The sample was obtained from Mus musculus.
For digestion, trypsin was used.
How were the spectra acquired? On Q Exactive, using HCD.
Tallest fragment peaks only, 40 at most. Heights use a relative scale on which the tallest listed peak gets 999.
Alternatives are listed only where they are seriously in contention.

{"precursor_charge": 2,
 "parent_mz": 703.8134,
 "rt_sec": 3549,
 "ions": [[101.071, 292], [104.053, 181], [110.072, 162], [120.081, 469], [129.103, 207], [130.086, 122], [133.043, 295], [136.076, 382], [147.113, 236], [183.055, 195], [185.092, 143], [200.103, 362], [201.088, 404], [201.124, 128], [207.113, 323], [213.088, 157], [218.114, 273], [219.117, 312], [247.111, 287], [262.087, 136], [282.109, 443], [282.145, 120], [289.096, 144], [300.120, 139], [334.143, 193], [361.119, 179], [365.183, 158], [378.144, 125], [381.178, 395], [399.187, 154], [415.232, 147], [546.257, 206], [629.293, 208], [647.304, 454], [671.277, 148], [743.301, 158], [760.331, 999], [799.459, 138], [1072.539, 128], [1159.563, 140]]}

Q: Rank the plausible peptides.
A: DPSVFTPPSTC[Carbamidomethyl]QA (99%)

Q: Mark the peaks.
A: 218.114 (y2+) | 378.144 (y3+) | 760.331 (y7+) | 213.088 (b2+) | 300.120 (b3+) | 399.187 (b4+) | 546.257 (b5+) | 647.304 (b6+) | 200.103 (y2-H2O+) | 201.088 (y2-NH3+) | 361.119 (y3-NH3+) | 743.301 (y7-NH3+) | 282.109 (b3-H2O+) | 381.178 (b4-H2O+) | 629.293 (b6-H2O+) | 185.092 (a2+) | 262.087 (internal-TC[Carbamidomethyl]) | 282.145 (internal-PPS) | 289.096 (internal-C[Carbamidomethyl]Q) | 101.071 (imm Q) | 120.081 (imm F) | 133.043 (imm C(cam))